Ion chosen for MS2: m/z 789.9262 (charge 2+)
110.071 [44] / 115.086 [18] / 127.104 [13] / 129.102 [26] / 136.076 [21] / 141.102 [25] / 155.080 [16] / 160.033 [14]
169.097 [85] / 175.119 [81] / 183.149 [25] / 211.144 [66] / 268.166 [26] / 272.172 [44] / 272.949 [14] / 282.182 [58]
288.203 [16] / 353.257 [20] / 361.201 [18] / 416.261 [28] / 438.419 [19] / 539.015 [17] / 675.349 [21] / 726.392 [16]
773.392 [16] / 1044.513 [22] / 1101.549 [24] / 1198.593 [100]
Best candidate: LPAVPGGSGGQGGQQLR
Confidence: 0.99
Chemical formula: C66H111N23O22 | Matched intensity: 64% | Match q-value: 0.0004 | Organism: Chlamydomonas reinhardtii | Order not fixed by the main ion series: L1-P2, G7-Q14
Explained peaks: {"y_1": 175.119, "y_2": 288.203, "y_3": 416.261, "y_11": 1044.513, "y_12": 1101.549, "y_13": 1198.593, "b_2": 211.144, "b_3": 282.182, "a_2": 183.149, "int(PA-CO)": 141.102, "int(PG)": 155.080, "int(PA)": 169.097, "int(PAV)": 268.166}

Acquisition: The sample was sourced from Chlamydomonas reinhardtii. Conditions of this sample: strain: M32; genotype: wild type; material: isolated cilia. Digestion was done with trypsin. The mass spectrometer used was Q Exactive HF, with HCD as the fragmentation method.